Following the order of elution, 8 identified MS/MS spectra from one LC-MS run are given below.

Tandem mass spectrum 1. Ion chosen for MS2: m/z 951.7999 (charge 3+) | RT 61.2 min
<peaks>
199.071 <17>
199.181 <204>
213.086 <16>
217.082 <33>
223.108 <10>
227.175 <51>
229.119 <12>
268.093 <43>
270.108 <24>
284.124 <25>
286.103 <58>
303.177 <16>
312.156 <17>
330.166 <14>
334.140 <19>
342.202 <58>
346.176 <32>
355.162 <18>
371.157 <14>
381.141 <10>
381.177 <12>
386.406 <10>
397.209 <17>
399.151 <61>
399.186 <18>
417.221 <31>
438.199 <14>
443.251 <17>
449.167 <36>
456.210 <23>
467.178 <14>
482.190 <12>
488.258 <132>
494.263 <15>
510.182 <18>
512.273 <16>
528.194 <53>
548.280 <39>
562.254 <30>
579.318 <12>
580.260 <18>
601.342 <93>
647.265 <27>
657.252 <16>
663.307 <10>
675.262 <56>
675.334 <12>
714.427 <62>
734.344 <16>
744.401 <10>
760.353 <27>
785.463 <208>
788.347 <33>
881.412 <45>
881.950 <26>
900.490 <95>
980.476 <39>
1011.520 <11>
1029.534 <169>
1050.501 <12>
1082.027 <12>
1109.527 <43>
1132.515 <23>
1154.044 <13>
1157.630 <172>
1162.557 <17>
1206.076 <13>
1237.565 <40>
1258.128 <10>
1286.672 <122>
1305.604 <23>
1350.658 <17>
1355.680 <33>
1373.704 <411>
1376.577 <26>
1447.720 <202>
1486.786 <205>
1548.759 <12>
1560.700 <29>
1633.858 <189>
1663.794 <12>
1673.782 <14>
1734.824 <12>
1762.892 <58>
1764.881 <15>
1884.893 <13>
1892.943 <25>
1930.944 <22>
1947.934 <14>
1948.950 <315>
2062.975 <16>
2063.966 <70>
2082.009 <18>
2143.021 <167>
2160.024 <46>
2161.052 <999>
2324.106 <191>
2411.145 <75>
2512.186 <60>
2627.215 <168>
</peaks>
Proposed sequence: LIDTSYPDGEEFLSEKEDALIANQR
Confidence: confident, 99%
Elemental formula: C124H193N31O46
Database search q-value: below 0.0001
Observed mass: 2852.378 Da
Ion assignments: 199.071 is int DT-H2O; 199.181 is a2; 213.086 is int PD; 217.082 is int DT; 227.175 is b2; 229.119 is int ID; 270.108 is int PDG; 303.177 is y2; 312.156 is int IDT-H2O; 330.166 is int IDT; 342.202 is b3; 399.151 is int PDGE; 417.221 is y3; 443.251 is b4; 467.178 is int DTSY; 488.258 is y4; 512.273 is b5-H2O; 528.194 is int PDGEE; 579.318 is y10 2+; 601.342 is y5; 675.262 is int PDGEEF; 675.334 is b6-H2O; 714.427 is y6; 785.463 is y7; 881.950 is y15 2+; 900.490 is y8; 1011.520 is y9-H2O; 1029.534 is y9; 1154.044 is y20-NH3 2+; 1157.630 is y10; 1162.557 is y20 2+; 1206.076 is y21 2+; 1286.672 is y11; 1305.604 is y23-NH3 2+; 1373.704 is y12; 1486.786 is y13; 1633.858 is y14; 1762.892 is y15; 1930.944 is y17-H2O; 1948.950 is y17; 2143.021 is y19-H2O; 2161.052 is y19; 2324.106 is y20; 2411.145 is y21; 2512.186 is y22; 2627.215 is y23
Looks chimeric with: APADTPLQEVFADSQASR (2+, m/z 951.96): 355.162 is b4; 456.210 is b5; 548.280 is y5; 663.307 is y6; 734.344 is y7; 881.412 is y8; 980.476 is y9; 1109.527 is y10; 1350.658 is y12; 1447.720 is y13; 1548.759 is y14; 1663.794 is y15; 1734.824 is y16

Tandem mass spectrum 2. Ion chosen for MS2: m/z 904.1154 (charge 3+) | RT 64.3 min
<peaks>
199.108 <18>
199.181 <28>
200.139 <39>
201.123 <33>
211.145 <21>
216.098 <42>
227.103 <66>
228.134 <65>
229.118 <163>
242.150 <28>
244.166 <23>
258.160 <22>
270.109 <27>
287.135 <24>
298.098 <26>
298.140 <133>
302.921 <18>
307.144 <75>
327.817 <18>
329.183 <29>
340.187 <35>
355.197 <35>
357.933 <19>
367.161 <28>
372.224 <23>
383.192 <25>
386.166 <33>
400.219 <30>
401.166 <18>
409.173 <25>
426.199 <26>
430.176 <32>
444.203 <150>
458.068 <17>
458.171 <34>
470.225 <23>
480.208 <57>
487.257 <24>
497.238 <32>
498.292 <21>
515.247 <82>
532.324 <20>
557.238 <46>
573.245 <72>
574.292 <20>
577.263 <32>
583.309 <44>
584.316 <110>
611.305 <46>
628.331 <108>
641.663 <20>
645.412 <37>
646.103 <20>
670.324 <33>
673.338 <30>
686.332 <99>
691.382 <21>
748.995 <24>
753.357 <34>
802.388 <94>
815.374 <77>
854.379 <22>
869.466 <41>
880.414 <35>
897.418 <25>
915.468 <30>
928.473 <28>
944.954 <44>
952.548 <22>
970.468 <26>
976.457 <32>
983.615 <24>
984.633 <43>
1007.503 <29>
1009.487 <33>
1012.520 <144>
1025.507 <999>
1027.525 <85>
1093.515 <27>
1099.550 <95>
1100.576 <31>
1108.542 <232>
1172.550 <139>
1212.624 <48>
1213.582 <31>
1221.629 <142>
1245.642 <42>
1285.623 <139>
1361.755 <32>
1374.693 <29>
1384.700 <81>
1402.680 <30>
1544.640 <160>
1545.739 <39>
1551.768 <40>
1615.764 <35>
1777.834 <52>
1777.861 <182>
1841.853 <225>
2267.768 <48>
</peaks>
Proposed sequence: LDATNIIQPEAC[Carbamidomethyl]VLM[Oxidation]PIELEHC[Carbamidomethyl]K
Confidence: confident, 99%
Elemental formula: C116H192N30O38S3
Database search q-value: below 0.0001
Observed mass: 2709.324 Da
Ion assignments: 199.108 is int PE-CO; 200.139 is int NI-CO; 201.123 is a2; 211.145 is int PI; 216.098 is int TN; 227.103 is int PE; 228.134 is int NI; 229.118 is b2; 242.150 is int IQ; 287.135 is int ATN; 298.098 is int HC[Carbamidomethyl]; 298.140 is int PEA; 307.144 is y2; 329.183 is int TNI; 340.187 is int PIE; 383.192 is b4-H2O; 400.219 is int ATNI; 426.199 is int QPEA; 444.203 is y3; 458.171 is int PEAC[Carbamidomethyl]; 497.238 is b5-H2O; 515.247 is b5; 557.238 is int PEAC[Carbamidomethyl]V; 573.245 is y4; 611.305 is b6-NH3; 628.331 is b6; 670.324 is int PEAC[Carbamidomethyl]VL; 686.332 is y5; 815.374 is y6; 869.466 is b8; 976.457 is y16-H2O 2+; 1007.503 is y8-H2O; 1025.507 is y8; 1108.542 is y9-CH4SO; 1172.550 is y9; 1221.629 is y10-CH4SO; 1285.623 is y10; 1384.700 is y11; 1551.768 is y13-CH4SO; 1615.764 is y13; 1777.861 is y15-CH4SO; 1841.853 is y15

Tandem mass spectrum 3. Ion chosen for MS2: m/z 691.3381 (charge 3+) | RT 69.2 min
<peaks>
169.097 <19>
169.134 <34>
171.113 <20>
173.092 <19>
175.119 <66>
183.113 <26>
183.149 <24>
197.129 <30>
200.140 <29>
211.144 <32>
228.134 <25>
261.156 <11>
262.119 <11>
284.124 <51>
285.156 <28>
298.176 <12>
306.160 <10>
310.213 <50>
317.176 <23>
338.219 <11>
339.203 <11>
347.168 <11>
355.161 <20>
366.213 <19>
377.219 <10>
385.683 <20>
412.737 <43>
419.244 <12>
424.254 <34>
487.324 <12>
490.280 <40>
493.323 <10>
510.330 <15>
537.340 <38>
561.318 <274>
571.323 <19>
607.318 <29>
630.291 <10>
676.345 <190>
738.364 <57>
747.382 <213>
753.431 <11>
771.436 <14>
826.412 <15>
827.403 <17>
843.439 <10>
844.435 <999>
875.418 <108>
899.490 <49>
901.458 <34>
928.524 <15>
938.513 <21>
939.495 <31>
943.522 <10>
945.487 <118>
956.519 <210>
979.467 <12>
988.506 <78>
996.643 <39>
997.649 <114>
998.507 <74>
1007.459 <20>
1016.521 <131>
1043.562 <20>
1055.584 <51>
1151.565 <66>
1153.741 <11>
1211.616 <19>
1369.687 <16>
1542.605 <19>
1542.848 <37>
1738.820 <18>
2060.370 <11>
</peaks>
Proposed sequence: LGYSSANDLYLHMFIGDR
Confidence: probable, 90%
Elemental formula: C93H138N24O28S
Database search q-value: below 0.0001
Observed mass: 2070.992 Da
Ion assignments: 171.113 is b2; 175.119 is y1; 347.168 is y3; 607.318 is y5; 738.364 is y6; 875.418 is y7; 988.506 is y8; 1151.565 is y9; 1738.820 is y15
Looks chimeric with: LPVLNFSAGGVATPADAALMR (3+, m/z 691.04): 211.144 is b2; 306.160 is y2; 310.213 is b3; 419.244 is y3; 490.280 is y4; 537.340 is b5; 561.318 is y5; 676.345 is y6; 747.382 is y7; 771.436 is b7; 844.435 is y8; 945.487 is y9; 956.519 is b10; 1016.521 is y10; 1055.584 is b11

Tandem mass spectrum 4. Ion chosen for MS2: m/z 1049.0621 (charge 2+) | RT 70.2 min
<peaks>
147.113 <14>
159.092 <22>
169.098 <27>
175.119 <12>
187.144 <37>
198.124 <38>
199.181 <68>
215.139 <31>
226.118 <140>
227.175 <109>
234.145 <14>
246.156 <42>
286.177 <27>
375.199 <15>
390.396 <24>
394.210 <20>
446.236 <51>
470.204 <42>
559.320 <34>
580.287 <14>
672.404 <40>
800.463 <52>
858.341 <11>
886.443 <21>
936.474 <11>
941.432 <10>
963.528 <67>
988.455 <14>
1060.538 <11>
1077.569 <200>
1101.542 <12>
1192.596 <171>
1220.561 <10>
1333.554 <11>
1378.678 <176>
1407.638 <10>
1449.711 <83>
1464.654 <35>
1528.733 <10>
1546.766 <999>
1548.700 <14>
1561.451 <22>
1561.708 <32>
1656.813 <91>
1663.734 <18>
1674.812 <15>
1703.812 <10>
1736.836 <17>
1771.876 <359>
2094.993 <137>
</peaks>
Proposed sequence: LIVPQPAWDNYQLIAEAR
Confidence: confident, 99%
Elemental formula: C97H149N25O27
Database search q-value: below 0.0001
Observed mass: 2096.110 Da
Ion assignments: 159.092 is imm W; 169.098 is int PA; 175.119 is y1; 198.124 is int PQ-CO; 199.181 is a2; 226.118 is int PQ; 227.175 is b2; 246.156 is y2; 375.199 is y3; 394.210 is int PQPA; 446.236 is y4; 470.204 is int PAWD; 559.320 is y5; 580.287 is int PQPAW; 672.404 is y6; 800.463 is y7; 886.443 is y15 2+; 963.528 is y8; 1060.538 is y9-NH3; 1077.569 is y9; 1192.596 is y10; 1378.678 is y11; 1449.711 is y12; 1546.766 is y13; 1656.813 is y14-H2O; 1674.812 is y14; 1771.876 is y15

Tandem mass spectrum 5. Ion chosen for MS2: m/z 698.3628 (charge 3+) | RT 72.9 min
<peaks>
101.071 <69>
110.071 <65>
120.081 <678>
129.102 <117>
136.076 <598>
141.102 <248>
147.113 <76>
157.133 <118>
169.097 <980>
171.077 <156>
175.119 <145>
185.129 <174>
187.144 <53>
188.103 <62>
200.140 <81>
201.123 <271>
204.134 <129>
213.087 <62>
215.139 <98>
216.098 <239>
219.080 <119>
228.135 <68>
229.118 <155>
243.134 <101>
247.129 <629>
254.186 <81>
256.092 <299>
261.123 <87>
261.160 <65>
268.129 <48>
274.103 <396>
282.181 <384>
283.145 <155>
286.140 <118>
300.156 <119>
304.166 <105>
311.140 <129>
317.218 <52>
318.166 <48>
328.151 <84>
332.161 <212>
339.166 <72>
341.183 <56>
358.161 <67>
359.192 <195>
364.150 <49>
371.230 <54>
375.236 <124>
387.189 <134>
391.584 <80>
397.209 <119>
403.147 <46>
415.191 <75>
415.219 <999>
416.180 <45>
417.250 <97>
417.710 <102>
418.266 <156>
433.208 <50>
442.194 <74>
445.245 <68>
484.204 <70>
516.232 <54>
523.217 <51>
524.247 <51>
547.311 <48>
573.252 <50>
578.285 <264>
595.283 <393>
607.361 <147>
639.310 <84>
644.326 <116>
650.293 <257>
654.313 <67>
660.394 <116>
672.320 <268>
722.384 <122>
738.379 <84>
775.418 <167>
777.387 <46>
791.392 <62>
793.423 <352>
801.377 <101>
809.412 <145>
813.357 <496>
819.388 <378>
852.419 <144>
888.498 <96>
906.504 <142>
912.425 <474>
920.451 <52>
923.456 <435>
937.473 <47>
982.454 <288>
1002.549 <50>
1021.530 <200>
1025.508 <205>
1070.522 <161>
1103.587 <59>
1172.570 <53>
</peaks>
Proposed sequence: NTAEYLANITNIDLETLGK
Confidence: probable, 90%
Elemental formula: C91H149N23O33
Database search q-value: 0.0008
Observed mass: 2092.067 Da
Ion assignments: 129.102 is y1-H2O; 136.076 is imm Y; 147.113 is y1; 188.103 is a2; 201.123 is y4-NH3 2+; 204.134 is y2; 216.098 is b2; 317.218 is y3; 416.180 is b4; 418.266 is y4; 547.311 is y5; 660.394 is y6; 775.418 is y7; 888.498 is y8; 1002.549 is y9; 1103.587 is y10
Looks chimeric with: DMQDLADFIATR (2+, m/z 698.33): 175.119 is y1; 607.361 is y5; 722.384 is y6; 793.423 is y7; 906.504 is y8; 1021.530 is y9

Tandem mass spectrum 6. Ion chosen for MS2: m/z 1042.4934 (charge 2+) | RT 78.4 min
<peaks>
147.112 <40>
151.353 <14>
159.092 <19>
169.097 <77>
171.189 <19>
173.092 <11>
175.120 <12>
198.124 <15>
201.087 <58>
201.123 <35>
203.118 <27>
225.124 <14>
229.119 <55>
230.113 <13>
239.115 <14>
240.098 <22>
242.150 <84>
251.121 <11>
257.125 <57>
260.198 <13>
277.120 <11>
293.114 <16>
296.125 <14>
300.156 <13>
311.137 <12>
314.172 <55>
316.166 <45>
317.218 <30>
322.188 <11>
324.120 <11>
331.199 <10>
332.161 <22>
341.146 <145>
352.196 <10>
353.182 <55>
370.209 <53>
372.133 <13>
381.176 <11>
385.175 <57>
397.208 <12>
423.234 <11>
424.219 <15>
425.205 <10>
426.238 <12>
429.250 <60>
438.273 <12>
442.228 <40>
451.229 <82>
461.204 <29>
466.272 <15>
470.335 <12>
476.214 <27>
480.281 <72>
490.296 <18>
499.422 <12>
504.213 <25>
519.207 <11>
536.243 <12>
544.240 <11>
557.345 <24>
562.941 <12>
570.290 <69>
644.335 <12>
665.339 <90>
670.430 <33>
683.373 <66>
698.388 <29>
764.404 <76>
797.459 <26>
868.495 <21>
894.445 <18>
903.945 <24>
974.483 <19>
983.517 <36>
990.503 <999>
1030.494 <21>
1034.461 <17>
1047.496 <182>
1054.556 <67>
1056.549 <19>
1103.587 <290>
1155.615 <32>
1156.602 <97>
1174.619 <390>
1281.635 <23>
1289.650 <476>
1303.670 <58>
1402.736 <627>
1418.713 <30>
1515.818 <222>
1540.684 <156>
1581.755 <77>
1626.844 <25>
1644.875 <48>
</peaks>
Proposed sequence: FMPQDYFTADAVFAYGIK
Confidence: probable, 90%
Elemental formula: C100H138N20O27S
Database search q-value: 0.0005
Observed mass: 2082.972 Da
Ion assignments: 147.112 is y1; 251.121 is a2; 260.198 is y2; 317.218 is y3; 480.281 is y4; 698.388 is y6; 797.459 is y7; 868.495 is y8; 894.445 is y16-H2O 2+; 983.517 is y9; 1054.556 is y10; 1155.615 is y11
Looks chimeric with: AELQQIIDALPEVQNTFR (2+, m/z 1043.05): 175.120 is y1; 201.087 is b2; 314.172 is b3; 322.188 is y2; 423.234 is y3; 442.228 is b4; 570.290 is b5; 665.339 is y5; 683.373 is b6; 764.404 is y6; 990.503 is y8; 1103.587 is y9; 1174.619 is y10; 1289.650 is y11; 1402.736 is y12; 1515.818 is y13

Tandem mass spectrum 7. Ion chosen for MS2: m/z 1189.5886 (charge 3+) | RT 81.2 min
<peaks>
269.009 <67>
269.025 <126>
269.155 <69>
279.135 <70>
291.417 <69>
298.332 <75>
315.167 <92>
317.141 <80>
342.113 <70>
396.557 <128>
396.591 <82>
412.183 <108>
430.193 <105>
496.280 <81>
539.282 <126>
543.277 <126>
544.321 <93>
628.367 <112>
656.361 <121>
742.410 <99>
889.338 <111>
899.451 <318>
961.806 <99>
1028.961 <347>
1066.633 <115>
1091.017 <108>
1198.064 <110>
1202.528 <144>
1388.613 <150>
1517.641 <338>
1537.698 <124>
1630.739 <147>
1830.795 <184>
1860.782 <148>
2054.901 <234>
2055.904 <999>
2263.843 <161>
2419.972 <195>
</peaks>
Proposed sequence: SGAVDIIVVDSVAALTPQAEIEGEMGDSHMGLQAR
Confidence: probable, 90%
Elemental formula: C150H248N42O54S2
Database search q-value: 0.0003
Observed mass: 3565.744 Da
Ion assignments: 315.167 is b4; 412.183 is b5-H2O; 430.193 is b5; 539.282 is int PQAEI; 543.277 is b6; 544.321 is y5; 628.367 is a7; 656.361 is b7; 899.451 is y8; 1198.064 is y23-NH3 2+; 1202.528 is y11; 1388.613 is y13; 1517.641 is y14; 1630.739 is y15; 1830.795 is y17; 2055.904 is y19

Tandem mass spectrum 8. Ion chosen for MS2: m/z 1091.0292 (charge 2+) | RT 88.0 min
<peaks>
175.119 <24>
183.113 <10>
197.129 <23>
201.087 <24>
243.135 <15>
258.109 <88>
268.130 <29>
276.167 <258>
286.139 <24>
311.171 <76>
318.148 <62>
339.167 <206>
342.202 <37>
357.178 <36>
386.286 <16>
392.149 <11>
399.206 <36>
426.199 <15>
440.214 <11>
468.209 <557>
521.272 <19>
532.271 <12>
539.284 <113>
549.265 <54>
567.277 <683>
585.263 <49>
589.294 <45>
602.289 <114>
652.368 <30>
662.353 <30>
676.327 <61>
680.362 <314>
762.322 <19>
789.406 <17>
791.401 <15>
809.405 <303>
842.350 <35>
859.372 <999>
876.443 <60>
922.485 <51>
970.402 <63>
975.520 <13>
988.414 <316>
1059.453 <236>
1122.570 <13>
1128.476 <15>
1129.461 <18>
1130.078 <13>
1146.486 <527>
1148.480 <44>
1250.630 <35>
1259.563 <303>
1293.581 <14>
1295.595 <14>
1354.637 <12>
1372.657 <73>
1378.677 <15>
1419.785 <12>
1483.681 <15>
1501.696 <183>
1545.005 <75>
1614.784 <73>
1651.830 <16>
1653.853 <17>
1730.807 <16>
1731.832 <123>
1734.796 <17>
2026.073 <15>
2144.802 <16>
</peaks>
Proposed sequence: [Gln->pyro-Glu]-QVGAEVIELLSAEPC[Carbamidomethyl]PNDTR
Confidence: confident, 99%
Elemental formula: C92H149N25O34S
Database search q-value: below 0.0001
Observed mass: 2180.044 Da
Ion assignments: 175.119 is y1; 183.113 is a2; 201.087 is int AE; 243.135 is int IE; 258.109 is int GAE; 268.130 is b3; 276.167 is y2; 311.171 is a4; 339.167 is b4; 342.202 is int EVI; 357.178 is int VGAE; 440.214 is a5; 468.209 is b5; 539.284 is a6; 549.265 is b6-H2O; 567.277 is b6; 585.263 is y5-NH3; 602.289 is y5; 652.368 is a7; 662.353 is b7-H2O; 680.362 is b7; 762.322 is y6; 791.401 is b8-H2O; 809.405 is b8; 842.350 is y7-NH3; 859.372 is y7; 922.485 is b9; 970.402 is y8-H2O; 988.414 is y8; 1059.453 is y9; 1128.476 is y10-H2O; 1129.461 is y10-NH3; 1146.486 is y10; 1259.563 is y11; 1354.637 is y12-H2O; 1372.657 is y12; 1483.681 is y13-H2O; 1501.696 is y13; 1614.784 is y14
Looks chimeric with: GIDFEIEQGAFVSISGPSGSGK (2+, m/z 1091.54): 286.139 is b3; 532.271 is y6; 589.294 is y7; 676.327 is y8; 789.406 is y9; 876.443 is y10; 1250.630 is y14

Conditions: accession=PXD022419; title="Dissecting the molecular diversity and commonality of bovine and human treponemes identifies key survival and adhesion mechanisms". Sample conditions: organism: Treponema phagedenis; material: cell pellet. Cleaved with trypsin. Measured on Q Exactive.